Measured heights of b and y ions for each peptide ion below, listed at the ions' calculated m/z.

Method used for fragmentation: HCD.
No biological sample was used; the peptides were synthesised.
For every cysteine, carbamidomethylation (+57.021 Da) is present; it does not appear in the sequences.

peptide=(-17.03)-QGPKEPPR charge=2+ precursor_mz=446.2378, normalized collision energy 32
175.1190   0.13 [y1] | 266.1135   0.06 [b3] | 272.1717   0.04 [y2] | 362.2110   0.08 [y6++] | 369.2245   1.00 [y3] |
390.7218   0.01 [y7++] | 394.2085   0.12 [b4] | 498.2671   0.23 [y4] | 523.2511   0.38 [b5] | 620.3038   0.03 [b6] |
626.3621   0.04 [y5]

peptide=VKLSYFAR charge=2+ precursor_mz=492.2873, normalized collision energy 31
175.1190   0.10 [y1] | 228.1707   0.18 [b2] | 246.1561   0.01 [y2] | 341.2547   0.08 [b3] | 393.2245   0.03 [y3] |
442.7531   0.36 [y7++] | 556.2878   0.08 [y4] | 643.3198   0.44 [y5] | 756.4039   1.00 [y6] | 884.4988   0.04 [y7]

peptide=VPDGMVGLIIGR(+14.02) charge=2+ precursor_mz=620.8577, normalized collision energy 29
189.1346   0.02 [y1] | 197.1284   0.04 [b2] | 246.1561   0.06 [y2] | 359.2401   0.03 [y3] | 369.1768   0.03 [b4] |
472.3242   0.08 [y4] | 500.2173   0.19 [b5] | 571.3235   1.00 [y11++] | 585.4083   0.03 [y5] | 599.2858   0.10 [b6] |
642.4297   0.56 [y6] | 741.4981   0.37 [y7] | 872.5386   0.08 [y8] | 929.5601   0.15 [y9] | 1044.5870   0.34 [y10] |
1141.6398   0.09 [y11]